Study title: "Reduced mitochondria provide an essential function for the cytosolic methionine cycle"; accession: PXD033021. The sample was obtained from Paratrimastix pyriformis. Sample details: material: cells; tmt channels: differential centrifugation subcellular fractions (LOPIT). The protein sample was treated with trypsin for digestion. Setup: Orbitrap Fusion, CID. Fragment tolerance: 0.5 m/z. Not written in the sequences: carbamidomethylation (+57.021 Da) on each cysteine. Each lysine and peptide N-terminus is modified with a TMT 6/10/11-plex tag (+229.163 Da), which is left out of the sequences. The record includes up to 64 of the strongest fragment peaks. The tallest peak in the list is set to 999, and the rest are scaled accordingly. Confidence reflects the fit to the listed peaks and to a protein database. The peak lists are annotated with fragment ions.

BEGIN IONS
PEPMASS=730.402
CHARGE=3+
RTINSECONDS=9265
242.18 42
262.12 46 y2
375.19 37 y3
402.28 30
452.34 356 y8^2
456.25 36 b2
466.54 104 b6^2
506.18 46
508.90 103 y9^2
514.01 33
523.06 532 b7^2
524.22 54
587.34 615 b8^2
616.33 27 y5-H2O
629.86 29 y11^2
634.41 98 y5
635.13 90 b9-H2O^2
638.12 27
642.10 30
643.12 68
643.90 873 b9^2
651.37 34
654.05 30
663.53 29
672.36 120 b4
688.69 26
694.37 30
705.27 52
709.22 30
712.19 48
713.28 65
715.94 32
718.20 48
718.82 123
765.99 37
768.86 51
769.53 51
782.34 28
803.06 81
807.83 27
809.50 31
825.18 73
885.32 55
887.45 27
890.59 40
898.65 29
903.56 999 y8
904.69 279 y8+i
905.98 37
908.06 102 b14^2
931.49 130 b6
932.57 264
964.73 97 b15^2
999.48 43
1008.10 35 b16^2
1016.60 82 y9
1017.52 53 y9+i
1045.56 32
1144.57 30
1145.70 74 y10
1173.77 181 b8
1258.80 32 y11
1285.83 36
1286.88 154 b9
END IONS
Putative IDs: {"LLSEMQIQ[+0.9840]LPTAQMLSR": "65%", "LLSEMQ[+0.9840]IQLPTAQMLSR": "25%"}
Positional isomers that this scan does not fully resolve.
From protein: T-complex protein 1 subunit zeta 2 (PAPYR_10494, A0ABQ8U8P9); Protein positions: 50-66; Precursor neutral mass: 2188.184 Da